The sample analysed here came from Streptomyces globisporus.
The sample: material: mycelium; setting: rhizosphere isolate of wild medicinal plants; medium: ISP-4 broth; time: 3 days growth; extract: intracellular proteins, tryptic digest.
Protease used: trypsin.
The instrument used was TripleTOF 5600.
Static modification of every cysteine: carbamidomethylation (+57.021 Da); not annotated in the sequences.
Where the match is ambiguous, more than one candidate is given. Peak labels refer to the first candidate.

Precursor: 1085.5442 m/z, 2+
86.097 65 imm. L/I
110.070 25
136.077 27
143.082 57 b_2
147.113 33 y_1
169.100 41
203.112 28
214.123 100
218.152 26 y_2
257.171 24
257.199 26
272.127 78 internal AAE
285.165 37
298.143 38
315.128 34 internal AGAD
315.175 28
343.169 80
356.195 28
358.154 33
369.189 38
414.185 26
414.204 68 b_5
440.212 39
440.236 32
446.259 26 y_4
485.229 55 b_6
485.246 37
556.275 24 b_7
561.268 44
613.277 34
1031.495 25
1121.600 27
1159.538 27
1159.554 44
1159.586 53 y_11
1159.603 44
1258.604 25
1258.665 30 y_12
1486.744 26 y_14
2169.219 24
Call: AAAAEAAGADIVGADELIDEVAK
Chance of being right: 90%
PTMs: none
Molecular formula: C92H152N24O36
Theoretical neutral mass: 2169.0801 Da
Error: -2.9 ppm
Bond coverage: 10 of 22
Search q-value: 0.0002
Organism: Streptomyces globisporus
Stretches of unproven order: A3-E5, G8-A9, D10-I11, G13-D19, E20-V21